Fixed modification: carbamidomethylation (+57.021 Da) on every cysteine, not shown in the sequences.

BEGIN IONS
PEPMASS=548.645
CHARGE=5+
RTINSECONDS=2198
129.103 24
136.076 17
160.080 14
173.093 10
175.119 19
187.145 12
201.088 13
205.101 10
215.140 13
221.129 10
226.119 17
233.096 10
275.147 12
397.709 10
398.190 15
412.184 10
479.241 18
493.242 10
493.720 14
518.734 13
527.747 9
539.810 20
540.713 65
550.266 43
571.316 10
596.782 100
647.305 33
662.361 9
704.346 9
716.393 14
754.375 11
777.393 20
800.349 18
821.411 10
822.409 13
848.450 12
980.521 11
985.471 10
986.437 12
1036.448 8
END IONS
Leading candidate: (ac)-MTPQGECSVAETLTPEEEHHMKR
Confidence: 60%
Observed mass: 2738.189 Da
Explained peaks:
175.119: y1
398.190: y9(3+)
412.184: internal-PQGE
571.316: y4
596.782: y9(2+)
647.305: y10(2+)
754.375: y12(2+)

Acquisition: The sample was prepared from Homo sapiens. Peptides were produced with trypsin as the protease. Peptides were fragmented with HCD.